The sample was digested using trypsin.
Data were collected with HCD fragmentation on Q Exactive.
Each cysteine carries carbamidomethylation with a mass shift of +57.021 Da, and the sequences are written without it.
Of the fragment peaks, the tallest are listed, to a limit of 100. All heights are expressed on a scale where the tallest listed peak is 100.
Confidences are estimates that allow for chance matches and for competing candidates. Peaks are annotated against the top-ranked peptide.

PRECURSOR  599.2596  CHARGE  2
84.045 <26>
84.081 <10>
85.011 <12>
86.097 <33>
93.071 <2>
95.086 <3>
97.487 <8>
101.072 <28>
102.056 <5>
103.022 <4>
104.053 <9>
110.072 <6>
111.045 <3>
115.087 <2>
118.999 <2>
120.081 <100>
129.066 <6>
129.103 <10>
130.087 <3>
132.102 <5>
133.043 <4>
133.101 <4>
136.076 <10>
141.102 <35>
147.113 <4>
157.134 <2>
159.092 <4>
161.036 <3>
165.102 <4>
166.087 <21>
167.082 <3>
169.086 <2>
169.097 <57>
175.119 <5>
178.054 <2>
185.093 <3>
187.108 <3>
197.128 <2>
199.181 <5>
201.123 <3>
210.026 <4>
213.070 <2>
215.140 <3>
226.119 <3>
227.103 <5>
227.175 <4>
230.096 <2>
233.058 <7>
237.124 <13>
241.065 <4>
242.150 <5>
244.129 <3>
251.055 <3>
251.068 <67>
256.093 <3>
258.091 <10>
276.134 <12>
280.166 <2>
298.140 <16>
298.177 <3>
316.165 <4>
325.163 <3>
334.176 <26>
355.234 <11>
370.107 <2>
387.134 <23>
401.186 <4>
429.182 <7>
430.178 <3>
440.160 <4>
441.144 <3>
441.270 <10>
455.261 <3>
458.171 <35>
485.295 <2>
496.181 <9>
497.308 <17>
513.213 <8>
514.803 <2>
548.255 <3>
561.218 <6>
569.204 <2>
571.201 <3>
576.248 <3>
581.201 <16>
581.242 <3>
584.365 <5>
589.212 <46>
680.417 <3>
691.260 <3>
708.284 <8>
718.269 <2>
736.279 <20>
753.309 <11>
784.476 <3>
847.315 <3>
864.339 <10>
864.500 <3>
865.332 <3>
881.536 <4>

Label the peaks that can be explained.
y1 (166.087), y2 (237.124), y3 (334.176), b2 (258.091), b3 (387.134), b4 (458.171), b5 (589.212), b6 (736.279), b7 (864.339), y3-H2O (316.165), b4-H2O (440.160), b5-H2O (571.201), b6-H2O (718.269), b7-NH3 (847.315), a1 (133.043), a2 (230.096), a4 (430.178), a5 (561.218), a6 (708.284), int. PEA (298.140), int. PEAM (429.182), int. PEAMF (576.248), imm E-H2O (84.045), imm Q (101.072), imm E (102.056), imm M (104.053), imm F (120.081)

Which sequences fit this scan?
CPEAMFQPAF
Reliability: very strong, 99%

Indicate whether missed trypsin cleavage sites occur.
No missed sites.

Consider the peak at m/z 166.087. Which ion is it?
m/z 166.087 corresponds to y1, i.e. the last residue (F), charge 1+.

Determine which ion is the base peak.
You are looking at imm F at m/z 120.081, which corresponds to the immonium ion of phenylalanine.

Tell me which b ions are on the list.
b2, b3, b4, b5, b6 and b7.